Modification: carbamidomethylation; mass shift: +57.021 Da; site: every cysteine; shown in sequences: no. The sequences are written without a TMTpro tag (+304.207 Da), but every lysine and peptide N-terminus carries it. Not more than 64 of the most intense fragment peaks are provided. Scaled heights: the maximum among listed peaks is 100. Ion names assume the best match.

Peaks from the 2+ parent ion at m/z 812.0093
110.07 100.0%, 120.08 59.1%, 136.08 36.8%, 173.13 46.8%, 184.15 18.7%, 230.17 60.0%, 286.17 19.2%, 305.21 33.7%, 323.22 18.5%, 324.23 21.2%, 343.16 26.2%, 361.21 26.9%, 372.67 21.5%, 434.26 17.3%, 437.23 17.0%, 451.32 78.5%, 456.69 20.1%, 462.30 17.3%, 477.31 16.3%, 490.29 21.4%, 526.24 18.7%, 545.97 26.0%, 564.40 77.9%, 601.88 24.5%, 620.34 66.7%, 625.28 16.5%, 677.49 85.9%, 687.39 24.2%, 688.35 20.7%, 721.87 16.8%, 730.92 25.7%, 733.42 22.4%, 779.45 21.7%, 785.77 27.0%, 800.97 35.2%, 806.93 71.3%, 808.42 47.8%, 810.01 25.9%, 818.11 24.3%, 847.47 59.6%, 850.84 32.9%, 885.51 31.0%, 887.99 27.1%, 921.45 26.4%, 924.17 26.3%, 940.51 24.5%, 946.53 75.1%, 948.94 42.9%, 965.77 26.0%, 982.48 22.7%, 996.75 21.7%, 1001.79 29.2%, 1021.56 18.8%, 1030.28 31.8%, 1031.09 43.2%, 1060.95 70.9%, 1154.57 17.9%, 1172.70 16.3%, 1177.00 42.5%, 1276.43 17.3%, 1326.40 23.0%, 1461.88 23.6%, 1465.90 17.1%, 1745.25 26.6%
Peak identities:
305.21: intact tag
451.32: y(1)
564.40: y(2)
620.34: b(2)
677.49: y(3)
733.42: b(3)
847.47: b(4)
946.53: b(5)
1172.70: b(7)
Leading candidate: WEINVIIK - 0.98
PTMs: only the fixed ones; Precursor error: -0.7 ppm; Share of listed intensity explained: 24%; Bonds covered: 6 of 7; Protein: Intermembrane lipid transfer protein VPS13A (VPS13A, Q96RL7); Position in protein: 1552-1559; Protein's organism: Homo sapiens; Residues the ladder does not order: W1-E2

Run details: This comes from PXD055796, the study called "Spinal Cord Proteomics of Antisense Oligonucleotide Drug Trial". The sample under study is from Homo sapiens. Digestion of the proteins employed trypsin. Instrument: Orbitrap Astral, HCD.